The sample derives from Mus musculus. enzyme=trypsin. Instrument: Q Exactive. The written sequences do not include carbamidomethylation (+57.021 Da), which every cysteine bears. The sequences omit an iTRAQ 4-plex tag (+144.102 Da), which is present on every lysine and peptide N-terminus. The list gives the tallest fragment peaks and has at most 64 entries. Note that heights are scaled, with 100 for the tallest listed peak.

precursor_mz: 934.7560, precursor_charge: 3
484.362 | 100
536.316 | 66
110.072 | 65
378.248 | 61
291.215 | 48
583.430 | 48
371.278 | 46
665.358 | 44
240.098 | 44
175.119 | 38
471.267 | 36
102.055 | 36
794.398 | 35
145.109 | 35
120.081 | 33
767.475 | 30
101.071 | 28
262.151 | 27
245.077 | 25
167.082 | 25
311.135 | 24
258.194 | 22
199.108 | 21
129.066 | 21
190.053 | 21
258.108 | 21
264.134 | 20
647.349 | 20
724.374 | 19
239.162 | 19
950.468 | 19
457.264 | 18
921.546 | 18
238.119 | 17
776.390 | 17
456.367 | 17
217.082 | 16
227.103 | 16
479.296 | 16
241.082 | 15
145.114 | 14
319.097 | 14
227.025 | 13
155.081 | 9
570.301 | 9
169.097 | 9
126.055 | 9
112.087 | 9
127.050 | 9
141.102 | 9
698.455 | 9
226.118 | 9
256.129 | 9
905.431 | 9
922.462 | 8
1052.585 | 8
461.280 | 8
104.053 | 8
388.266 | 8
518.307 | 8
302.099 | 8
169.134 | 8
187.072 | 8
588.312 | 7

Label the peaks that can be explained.
y(1) = 291.22, y(2) = 378.25, y(3) = 479.30, y(4) = 536.32, y(5) = 665.36, y(6) = 794.40, y(7) = 922.46, b(1) = 258.19, b(2) = 371.28, b(3) = 484.36, b(4) = 583.43, b(5) = 698.46, y(3)-H2O = 461.28, y(4)-H2O = 518.31, y(5)-H2O = 647.35, y(6)-H2O = 776.39, y(7)-NH3 = 905.43, b(6)-H3PO4 = 767.48, b(8)-H3PO4 = 921.55, b(9)-H3PO4 = 1052.59, a(3) = 456.37, internal-PG = 155.08, internal-GE = 187.07, internal-ED-CO = 217.08, internal-EQ-H2O = 240.10, internal-ED = 245.08, internal-EQ = 258.11, internal-DGE = 302.10, immonium Q = 101.07, immonium E = 102.06, immonium M = 104.05, whole tag = 145.11

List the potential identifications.
ILLVDS[+79.9663]PGMGDGEDEQQEEGTSK (99%)

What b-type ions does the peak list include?
b1, b2, b3, b4 and b5.

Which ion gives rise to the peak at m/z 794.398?
The peak at m/z 794.398 is the ion y(6), which here means the last 6 residues (EEGTSK), charge 1+.

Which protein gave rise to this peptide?
General transcription factor 3C polypeptide 4 (Gtf3c4, Q8BMQ2), residues 602 to 624.

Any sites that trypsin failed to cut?
No.